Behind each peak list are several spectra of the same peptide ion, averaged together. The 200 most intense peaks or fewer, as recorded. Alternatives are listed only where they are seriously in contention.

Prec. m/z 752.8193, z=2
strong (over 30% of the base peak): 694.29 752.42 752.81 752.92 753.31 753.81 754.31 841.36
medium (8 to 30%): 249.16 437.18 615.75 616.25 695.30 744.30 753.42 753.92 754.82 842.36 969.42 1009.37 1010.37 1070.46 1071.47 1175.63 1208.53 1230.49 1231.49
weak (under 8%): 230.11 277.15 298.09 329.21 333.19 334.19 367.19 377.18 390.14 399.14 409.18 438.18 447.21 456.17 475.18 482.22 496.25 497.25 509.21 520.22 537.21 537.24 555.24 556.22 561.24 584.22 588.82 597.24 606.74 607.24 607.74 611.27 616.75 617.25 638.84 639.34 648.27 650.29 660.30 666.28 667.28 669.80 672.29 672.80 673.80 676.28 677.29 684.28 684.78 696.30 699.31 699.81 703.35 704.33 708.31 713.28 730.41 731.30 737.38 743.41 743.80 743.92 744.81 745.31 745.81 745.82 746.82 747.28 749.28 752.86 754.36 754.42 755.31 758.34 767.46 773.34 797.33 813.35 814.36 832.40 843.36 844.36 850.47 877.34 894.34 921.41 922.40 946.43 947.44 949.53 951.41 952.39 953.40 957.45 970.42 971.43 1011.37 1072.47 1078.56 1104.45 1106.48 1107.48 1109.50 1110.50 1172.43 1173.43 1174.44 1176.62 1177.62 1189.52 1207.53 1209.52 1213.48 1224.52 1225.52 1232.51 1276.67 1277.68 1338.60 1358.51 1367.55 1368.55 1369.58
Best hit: HC[Carbamidomethyl]TGQYFDYWK (0.99)
Chemical formula: C70H89N17O19S
Explained intensity: 39%
Peak labels: 298.09 (b2); 333.19 (y2); 334.19 (y2+i); 399.14 (b3); 456.17 (b4); 496.25 (y3); 497.25 (y3+i); 556.22 (a5); 584.22 (b5); 611.27 (y4); 684.28 (y10(2+)); 684.78 (y10(2+)+i); 743.80 (p-18(2+)); 744.30 (p-17(2+)); 744.81 (p-17(2+)+i); 745.31 (p-17(2+)+2i); 745.81 (p-17(2+)+3i); 745.82 (p-17(2+)+3i); 747.28 (b6); 752.81 (p(2+)); 753.31 (p(2+)+i); 753.81 (p(2+)+2i); 754.31 (p(2+)+3i); 758.34 (y5); 894.34 (b7); 921.41 (y6); 922.40 (y6+i); 1009.37 (b8); 1010.37 (b8+i); 1011.37 (b8+2i); 1106.48 (y8); 1107.48 (y8+i); 1172.43 (b9); 1173.43 (b9+i); 1174.44 (b9+2i); 1189.52 (y9-18); 1207.53 (y9); 1358.51 (b10); 1367.55 (y10); 1368.55 (y10+i); 1369.58 (y10+2i)

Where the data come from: Organism: Zea mays. The fragments were produced by CID.